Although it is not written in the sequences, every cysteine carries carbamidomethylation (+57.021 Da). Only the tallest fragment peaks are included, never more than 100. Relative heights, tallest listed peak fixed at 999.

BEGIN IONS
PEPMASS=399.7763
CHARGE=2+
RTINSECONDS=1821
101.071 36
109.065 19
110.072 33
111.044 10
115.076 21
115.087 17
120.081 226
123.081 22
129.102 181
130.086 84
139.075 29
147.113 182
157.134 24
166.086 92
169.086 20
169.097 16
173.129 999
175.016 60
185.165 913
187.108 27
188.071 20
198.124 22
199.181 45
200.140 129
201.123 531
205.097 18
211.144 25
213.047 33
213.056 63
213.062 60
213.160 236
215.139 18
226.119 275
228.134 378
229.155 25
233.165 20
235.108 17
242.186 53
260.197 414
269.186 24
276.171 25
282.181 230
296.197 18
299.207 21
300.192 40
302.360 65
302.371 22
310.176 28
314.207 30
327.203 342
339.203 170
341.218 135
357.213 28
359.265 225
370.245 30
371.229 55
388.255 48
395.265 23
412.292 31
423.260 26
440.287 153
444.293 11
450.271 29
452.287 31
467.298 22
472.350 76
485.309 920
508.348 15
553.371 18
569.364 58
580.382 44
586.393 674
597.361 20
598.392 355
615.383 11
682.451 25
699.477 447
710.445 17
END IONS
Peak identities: 129.102 [y1-H2O], 130.086 [y1-NH3], 147.113 [y1], 185.165 [a2], 213.160 [b2], 242.186 [y2-H2O], 260.197 [y2], 299.207 [a3], 310.176 [b3-NH3], 327.203 [b3], 341.218 [int. LNI], 359.265 [y3], 412.292 [a4], 423.260 [b4-NH3], 440.287 [b4], 472.350 [y4], 569.364 [y5-NH3], 586.393 [y5], 682.451 [y6-NH3], 699.477 [y6]
Plausible peptides: {"VLNIVLK": "very strong"}
Calculated monoisotopic mass: 797.5375 Da | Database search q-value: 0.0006 | Taxon: Legionella pneumophila | Order taken from the database: none

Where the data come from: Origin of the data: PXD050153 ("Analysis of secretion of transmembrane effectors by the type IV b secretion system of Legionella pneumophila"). organism=Legionella pneumophila. Digestion protease: trypsin. Instrument = Q Exactive; fragmentation = HCD.